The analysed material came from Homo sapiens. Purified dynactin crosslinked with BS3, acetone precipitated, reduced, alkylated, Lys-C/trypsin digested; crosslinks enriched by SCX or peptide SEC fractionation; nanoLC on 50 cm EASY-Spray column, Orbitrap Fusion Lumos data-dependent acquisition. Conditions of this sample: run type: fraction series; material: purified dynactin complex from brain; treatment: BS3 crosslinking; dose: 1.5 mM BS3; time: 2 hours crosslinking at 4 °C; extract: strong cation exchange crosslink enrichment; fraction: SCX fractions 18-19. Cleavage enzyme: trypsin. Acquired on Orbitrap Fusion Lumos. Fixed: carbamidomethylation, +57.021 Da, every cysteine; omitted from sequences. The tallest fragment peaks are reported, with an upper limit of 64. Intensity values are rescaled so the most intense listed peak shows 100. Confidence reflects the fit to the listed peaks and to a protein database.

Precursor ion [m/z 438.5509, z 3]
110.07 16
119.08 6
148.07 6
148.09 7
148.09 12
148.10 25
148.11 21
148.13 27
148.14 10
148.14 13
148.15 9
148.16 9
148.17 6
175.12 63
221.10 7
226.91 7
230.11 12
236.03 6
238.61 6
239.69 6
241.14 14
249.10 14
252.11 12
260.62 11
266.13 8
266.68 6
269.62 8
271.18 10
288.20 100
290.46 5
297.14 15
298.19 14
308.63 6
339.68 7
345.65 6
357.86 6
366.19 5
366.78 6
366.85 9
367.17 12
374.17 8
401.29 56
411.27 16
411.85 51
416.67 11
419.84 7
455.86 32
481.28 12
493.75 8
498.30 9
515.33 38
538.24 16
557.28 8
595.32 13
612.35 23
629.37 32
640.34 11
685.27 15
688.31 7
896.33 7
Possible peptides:
1. TQHNGM[Oxidation]NNIIR	99%
Modified residues: oxidation on M6
Chemical formula: C52H88N20O18S
Calculated mass: 1312.6306 Da
Cleavages seen: 8 of 10
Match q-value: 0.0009
Protein: E3 ubiquitin-protein ligase HUWE1 (HUWE1, Q7Z6Z7)
Residues: 2204-2214
Order not fixed by the main ion series: T1-Q2, N4-G5
Assigned peaks:
288.20,y2
175.12,y1
401.29,y3
515.33,y4
629.37,y5
612.35,y5-NH3
110.07,imm H
538.24,b5
685.27,b6
252.11,int(HN)
367.17,b3
230.11,b2
260.62,b5-H2O++
271.18,y2-NH3
498.30,y4-NH3
266.13,int(QH)
269.62,b5++
896.33,b8-NH3